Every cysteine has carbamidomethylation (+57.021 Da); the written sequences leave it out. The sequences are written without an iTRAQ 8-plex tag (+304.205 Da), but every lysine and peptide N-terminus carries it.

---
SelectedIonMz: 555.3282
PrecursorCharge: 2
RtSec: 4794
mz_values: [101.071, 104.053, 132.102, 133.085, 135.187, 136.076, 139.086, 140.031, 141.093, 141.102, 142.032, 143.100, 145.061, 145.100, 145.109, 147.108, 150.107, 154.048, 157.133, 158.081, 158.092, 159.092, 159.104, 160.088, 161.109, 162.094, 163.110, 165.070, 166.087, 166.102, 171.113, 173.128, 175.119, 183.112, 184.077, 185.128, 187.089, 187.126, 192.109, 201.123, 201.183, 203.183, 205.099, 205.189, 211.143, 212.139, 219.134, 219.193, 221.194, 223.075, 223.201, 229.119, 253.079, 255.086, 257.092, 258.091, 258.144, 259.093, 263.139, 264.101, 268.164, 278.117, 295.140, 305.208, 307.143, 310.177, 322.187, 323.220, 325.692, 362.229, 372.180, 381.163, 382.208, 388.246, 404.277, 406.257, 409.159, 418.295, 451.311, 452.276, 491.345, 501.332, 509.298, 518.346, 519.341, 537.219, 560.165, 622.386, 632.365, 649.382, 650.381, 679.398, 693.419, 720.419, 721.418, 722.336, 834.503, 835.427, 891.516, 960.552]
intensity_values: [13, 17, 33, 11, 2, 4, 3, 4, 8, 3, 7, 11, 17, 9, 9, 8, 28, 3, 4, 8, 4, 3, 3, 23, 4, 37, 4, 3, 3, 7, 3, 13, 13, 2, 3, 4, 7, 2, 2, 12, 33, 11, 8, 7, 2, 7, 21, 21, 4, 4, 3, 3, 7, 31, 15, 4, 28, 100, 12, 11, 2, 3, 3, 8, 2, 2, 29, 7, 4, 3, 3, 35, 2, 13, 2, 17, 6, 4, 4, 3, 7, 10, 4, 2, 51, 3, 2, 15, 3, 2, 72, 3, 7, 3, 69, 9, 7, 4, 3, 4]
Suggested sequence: TLMALGSL
Estimated probability: 99%
Could also be: none
Modified residues: only the fixed ones; Elemental formula: C42[13C]7H88N11[15N]O14S; Error: -4.5 ppm; Matched intensity: 34%; Cleavages seen: 7 of 7; Source protein: Transgelin (TAGLN, Q01995); Measured neutral mass: 1108.642 Da
Fragment annotation:
m/z 132.10: y(1)
m/z 219.13: y(2)
m/z 406.26: b(1)
m/z 519.34: b(2)
m/z 650.38: b(3)
m/z 721.42: b(4)
m/z 834.50: b(5)
m/z 891.52: b(6)
m/z 201.12: y(2)-H2O
m/z 258.14: y(3)-H2O
m/z 501.33: b(2)-H2O
m/z 632.37: b(3)-H2O
m/z 960.55: b(7)-H2O
m/z 491.35: a(2)
m/z 622.39: a(3)
m/z 693.42: a(4)
m/z 104.05: Imm-M

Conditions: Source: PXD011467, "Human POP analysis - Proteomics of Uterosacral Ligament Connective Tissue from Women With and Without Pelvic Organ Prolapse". The sample is from Homo sapiens. Experimental condition: material: uterosacral ligament connective tissue. Protease: trypsin. Source instrument: Q Exactive.